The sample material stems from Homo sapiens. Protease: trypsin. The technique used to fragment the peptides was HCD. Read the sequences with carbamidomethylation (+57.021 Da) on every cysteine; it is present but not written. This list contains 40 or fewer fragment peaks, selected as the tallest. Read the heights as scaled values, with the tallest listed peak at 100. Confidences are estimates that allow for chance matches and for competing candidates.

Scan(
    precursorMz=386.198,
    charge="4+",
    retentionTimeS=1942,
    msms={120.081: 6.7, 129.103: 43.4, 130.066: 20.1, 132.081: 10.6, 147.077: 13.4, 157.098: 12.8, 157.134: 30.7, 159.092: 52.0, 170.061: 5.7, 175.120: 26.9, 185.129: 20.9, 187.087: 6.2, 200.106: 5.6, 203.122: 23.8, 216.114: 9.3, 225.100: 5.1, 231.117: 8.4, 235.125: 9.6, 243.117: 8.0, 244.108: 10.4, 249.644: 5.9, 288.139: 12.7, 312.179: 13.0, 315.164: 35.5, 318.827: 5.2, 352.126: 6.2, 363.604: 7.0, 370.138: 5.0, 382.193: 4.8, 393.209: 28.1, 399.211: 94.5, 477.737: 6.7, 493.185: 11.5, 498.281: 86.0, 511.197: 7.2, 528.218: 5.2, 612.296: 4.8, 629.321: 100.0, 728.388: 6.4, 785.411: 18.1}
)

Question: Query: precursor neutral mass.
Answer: The m/z less the proton mass (1.00728), all multiplied by 4, is 1540.763 Da.

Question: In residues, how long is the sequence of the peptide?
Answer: Peptide length = 14 residues.

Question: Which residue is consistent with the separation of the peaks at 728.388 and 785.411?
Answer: The gap amounts to 57.023; the matching residue is glycine (G) at residue mass 57.021.

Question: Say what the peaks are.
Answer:
ion	m/z
int. GV-CO	129.103
int. GV	157.098
a2+	157.134
immonium W	159.092
y1+	175.120
b2+	185.129
int. VM-CO	203.122
int. GW-CO	216.114
int. SH	225.100
int. VM	231.117
int. GW	244.108
y4++	249.644
int. GVM	288.139
y2+	312.179
y5++	315.164
y7++	393.209
y3+	399.211
y8-NH3++	477.737
y4+	498.281
y5-NH3+	612.296
y5+	629.321
y6+	728.388
y7+	785.411

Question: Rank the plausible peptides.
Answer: LAQSNGWGVMVSHR
Confidence: 99%
Next best: none close